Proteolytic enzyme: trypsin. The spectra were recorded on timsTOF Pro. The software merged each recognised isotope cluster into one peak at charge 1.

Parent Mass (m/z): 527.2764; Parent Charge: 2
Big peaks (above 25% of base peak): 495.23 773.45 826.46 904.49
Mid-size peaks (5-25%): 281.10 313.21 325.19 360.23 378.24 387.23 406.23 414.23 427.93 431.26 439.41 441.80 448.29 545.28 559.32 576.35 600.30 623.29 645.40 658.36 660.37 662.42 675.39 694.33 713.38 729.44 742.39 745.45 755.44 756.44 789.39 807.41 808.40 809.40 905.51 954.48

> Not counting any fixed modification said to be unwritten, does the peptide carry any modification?
The answer is yes: hydroxyisobutyrylation on K6.

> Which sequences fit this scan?
#1 VFLAQK[hydroxyisobutyryl]MM | high

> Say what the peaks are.
281.10 (y(2)), 495.23 (y(3)), 623.29 (y(4)), 694.33 (y(5)), 807.41 (y(6)), 954.48 (y(7)), 360.23 (b(3)), 431.26 (b(4)), 559.32 (b(5)), 773.45 (b(6)), 387.23 (b(6)^2+), 904.49 (b(7)), 755.44 (b(6)-H2O), 756.44 (b(6)-NH3), 414.23 (int. AQK[hydroxyisobutyryl]), 545.28 (int. AQK[hydroxyisobutyryl]M)